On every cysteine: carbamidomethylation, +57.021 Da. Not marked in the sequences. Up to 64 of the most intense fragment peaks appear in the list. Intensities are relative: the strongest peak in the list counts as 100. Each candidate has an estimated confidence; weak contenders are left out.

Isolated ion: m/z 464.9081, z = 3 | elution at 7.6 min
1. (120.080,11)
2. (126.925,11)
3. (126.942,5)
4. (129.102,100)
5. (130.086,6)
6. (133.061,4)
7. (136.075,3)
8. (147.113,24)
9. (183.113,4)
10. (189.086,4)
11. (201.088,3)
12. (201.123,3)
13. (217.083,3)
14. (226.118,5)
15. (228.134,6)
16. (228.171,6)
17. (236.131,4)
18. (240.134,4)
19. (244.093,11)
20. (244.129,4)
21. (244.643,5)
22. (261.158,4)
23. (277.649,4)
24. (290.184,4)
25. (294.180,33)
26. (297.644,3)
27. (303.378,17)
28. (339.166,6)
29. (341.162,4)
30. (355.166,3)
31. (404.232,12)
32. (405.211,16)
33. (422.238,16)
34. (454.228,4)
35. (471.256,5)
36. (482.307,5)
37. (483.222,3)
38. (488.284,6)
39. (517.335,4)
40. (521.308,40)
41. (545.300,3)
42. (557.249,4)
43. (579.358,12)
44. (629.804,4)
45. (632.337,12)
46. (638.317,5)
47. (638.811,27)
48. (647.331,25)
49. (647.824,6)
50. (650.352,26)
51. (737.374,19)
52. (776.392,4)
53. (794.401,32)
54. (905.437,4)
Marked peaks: 147.113 -> y1, 294.180 -> y2, 422.238 -> y3, 521.308 -> y4, 261.158 -> y4²⁺, 650.352 -> y5, 737.374 -> y6, 794.401 -> y7, 647.331 -> y11²⁺, 228.171 -> b2, 471.256 -> b4, 236.131 -> b4²⁺, 129.102 -> y1-H2O, 130.086 -> y1-NH3, 404.232 -> y3-H2O, 405.211 -> y3-NH3, 632.337 -> y5-H2O, 776.392 -> y7-H2O, 905.437 -> y8-NH3, 638.811 -> y11-NH3²⁺, 454.228 -> b4-NH3, 638.317 -> b6-H2O, 189.086 -> internal-SE-CO, 217.083 -> internal-SE, 228.134 -> internal-VQ, 244.093 -> internal-DQ, 244.129 -> internal-KD, 120.080 -> immonium F
Sequences that fit:
1. VKDQQGSEVQFK [99%]
Modifications: none
Molecular formula: C60H97N17O21
Cleavages seen: 10 of 11
Observed mass: 1391.702 Da
Stretches of unproven order: D3-Q4

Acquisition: Protease for the digest: trypsin. The fragmentation method was HCD.